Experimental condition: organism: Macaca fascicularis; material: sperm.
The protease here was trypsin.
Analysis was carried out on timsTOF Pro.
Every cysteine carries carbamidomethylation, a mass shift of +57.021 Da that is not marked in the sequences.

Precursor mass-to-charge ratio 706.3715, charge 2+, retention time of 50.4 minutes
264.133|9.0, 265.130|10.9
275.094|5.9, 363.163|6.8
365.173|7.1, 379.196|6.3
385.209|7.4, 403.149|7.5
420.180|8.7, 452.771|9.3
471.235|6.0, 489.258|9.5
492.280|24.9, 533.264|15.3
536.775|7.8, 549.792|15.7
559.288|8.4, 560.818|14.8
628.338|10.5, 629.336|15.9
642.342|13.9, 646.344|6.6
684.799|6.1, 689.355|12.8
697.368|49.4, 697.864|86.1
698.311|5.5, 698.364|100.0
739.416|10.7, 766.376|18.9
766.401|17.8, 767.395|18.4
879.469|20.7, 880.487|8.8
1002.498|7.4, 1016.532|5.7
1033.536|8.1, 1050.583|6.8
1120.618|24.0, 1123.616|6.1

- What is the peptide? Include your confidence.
  QYAGLLHHLTMK
Probability: 0.99
Runners-up: -

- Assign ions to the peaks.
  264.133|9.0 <a2>, 265.130|10.9 <none>
275.094|5.9 <none>, 363.163|6.8 <b3>
365.173|7.1 <none>, 379.196|6.3 <y3>
385.209|7.4 <none>, 403.149|7.5 <none>
420.180|8.7 <b4>, 452.771|9.3 <none>
471.235|6.0 <none>, 489.258|9.5 <none>
492.280|24.9 <y4>, 533.264|15.3 <b5>
536.775|7.8 <none>, 549.792|15.7 <none>
559.288|8.4 <b10-NH3^2+>, 560.818|14.8 <y10^2+>
628.338|10.5 <b6-H2O>, 629.336|15.9 <y5>
642.342|13.9 <y11^2+>, 646.344|6.6 <b6>
684.799|6.1 <none>, 689.355|12.8 <none>
697.368|49.4 <precursor-H2O^2+>, 697.864|86.1 <precursor-NH3^2+>
698.311|5.5 <none>, 698.364|100.0 <precursor-NH3^2+ isotope>
739.416|10.7 <none>, 766.376|18.9 <b7-NH3>
766.401|17.8 <y6>, 767.395|18.4 <none>
879.469|20.7 <y7>, 880.487|8.8 <none>
1002.498|7.4 <none>, 1016.532|5.7 <b9-NH3>
1033.536|8.1 <b9>, 1050.583|6.8 <none>
1120.618|24.0 <y10>, 1123.616|6.1 <none>